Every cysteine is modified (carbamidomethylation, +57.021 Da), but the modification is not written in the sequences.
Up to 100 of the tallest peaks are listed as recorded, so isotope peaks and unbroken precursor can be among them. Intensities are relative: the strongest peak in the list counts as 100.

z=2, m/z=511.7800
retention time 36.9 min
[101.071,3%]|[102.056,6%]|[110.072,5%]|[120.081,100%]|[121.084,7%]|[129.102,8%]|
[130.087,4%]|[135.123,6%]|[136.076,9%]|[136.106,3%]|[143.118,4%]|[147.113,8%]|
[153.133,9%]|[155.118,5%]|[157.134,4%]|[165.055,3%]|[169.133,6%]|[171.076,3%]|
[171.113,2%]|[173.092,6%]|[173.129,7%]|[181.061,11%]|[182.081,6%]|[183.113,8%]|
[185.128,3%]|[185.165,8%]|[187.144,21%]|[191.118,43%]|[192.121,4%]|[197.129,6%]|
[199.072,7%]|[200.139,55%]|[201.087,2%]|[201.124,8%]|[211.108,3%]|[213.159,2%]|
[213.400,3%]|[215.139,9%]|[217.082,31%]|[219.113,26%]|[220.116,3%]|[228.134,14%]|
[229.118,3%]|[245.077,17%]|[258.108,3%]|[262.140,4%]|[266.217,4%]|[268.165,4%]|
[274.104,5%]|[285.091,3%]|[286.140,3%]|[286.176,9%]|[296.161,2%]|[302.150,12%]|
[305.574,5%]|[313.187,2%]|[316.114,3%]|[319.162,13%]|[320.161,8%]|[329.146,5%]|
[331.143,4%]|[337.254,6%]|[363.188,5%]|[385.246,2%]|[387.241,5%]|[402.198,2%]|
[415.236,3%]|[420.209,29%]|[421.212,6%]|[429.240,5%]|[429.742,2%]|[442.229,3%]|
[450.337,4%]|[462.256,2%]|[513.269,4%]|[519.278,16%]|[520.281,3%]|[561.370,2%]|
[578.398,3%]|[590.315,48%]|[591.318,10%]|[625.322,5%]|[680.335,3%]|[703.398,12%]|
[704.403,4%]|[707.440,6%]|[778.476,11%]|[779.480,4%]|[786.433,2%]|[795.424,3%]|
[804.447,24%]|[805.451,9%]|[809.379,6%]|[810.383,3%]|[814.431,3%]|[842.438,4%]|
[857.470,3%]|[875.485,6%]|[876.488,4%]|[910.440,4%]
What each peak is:
* 147.113 = y1
* 262.140 = y2
* 319.162 = y3
* 420.209 = y4
* 519.278 = y5
* 590.315 = y6
* 703.398 = y7
* 804.447 = y8
* 875.485 = y9
* 219.113 = b2
* 320.161 = b3
* 129.102 = y1-H2O
* 130.087 = y1-NH3
* 402.198 = y4-H2O
* 786.433 = y8-H2O
* 857.470 = y9-H2O
* 429.240 = y9-H2O++
* 302.150 = b3-H2O
* 415.236 = b4-H2O
* 191.118 = a2
* 143.118 = internal AV-CO
* 157.134 = internal IA-CO
* 171.113 = internal AV
* 173.092 = internal AT
* 173.129 = internal VT-CO
* 183.113 = internal VT-H2O
* 185.128 = internal IA
* 187.144 = internal TI-CO
* 197.129 = internal TI-H2O
* 201.124 = internal VT
* 215.139 = internal TI
* 268.165 = internal ATI-H2O
* 274.104 = internal TGD
* 286.176 = internal ATI
* 385.246 = internal TIAV
* 120.081 = imm F
* 121.084 = imm F isotope
* 192.121 = a2 isotope
* 220.116 = b2 isotope
* 421.212 = y4 isotope
* 429.742 = y9-H2O++ isotope
* 520.281 = y5 isotope
* 591.318 = y6 isotope
* 704.403 = y7 isotope
* 805.451 = y8 isotope
* 876.488 = y9 isotope
Best hit: FATIAVTGDK
Match confidence: very high, 99%
Alternatives: none close
Explained intensity: 61%

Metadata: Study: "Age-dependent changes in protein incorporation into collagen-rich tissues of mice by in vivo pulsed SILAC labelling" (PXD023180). Sample origin: Mus musculus. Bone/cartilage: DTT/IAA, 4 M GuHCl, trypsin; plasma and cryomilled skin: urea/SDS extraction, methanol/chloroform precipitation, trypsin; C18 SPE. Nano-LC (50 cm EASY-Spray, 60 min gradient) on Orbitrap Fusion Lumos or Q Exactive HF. Recorded for this sample: treatment: pulsed SILAC heavy lysine diet. Proteolytic enzyme: trypsin. Precursor fragmentation: HCD.